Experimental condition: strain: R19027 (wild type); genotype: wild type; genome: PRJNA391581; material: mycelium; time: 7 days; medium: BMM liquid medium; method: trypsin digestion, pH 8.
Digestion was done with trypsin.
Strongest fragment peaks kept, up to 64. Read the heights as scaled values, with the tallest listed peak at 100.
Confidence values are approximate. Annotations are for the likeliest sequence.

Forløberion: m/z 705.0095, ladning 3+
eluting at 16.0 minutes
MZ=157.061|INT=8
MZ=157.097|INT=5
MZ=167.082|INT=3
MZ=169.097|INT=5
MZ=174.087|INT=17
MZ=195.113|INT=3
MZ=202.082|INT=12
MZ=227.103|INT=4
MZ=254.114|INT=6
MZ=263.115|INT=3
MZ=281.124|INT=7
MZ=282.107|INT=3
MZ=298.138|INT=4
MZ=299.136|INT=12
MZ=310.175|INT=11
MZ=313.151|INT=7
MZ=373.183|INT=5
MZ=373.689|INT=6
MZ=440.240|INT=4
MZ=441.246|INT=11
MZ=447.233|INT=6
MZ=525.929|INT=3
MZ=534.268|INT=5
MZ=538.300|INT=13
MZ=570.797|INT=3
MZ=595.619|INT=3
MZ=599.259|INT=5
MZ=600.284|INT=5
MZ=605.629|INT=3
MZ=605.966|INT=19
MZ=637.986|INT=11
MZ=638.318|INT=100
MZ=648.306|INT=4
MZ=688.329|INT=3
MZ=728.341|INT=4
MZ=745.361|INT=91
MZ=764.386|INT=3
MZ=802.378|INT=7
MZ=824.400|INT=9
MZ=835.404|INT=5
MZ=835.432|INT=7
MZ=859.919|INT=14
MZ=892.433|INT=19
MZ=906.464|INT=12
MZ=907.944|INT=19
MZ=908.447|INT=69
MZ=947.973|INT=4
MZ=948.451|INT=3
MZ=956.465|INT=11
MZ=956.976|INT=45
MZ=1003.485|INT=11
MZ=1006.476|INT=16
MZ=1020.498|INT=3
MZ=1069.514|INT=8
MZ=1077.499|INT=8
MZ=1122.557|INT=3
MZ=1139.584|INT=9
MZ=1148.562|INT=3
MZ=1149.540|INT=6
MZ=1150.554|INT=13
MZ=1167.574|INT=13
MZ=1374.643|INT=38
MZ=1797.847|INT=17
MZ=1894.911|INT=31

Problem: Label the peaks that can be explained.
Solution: 310.18 y2, 447.23 y3, 534.27 y4, 648.31 y5, 745.36 y6, 373.18 y6^2+, 892.43 y7, 1006.48 y8, 1077.50 y9, 1148.56 y10, 1374.64 y12, 907.94 y17^2+, 605.63 y17^3+, 956.47 y18^2+, 637.99 y18^3+, 202.08 b2, 299.14 b3, 728.34 y6-NH3, 1797.85 y17-NH3, 1894.91 y18-NH3, 947.97 y18-NH3^2+, 281.12 b3-H2O, 282.11 b3-NH3, 948.45 b10-NH3, 174.09 a2, 169.10 int. PA, 195.11 int. PP, 227.10 int. PE, 298.14 int. PEA, 313.15 int. PAGS, 441.25 int. PAGSK, 538.30 int. PPAGSK, 599.26 int. PNSHY

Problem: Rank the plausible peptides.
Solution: NSPPAGSKPEAANFPNSHYK
Conf.: confident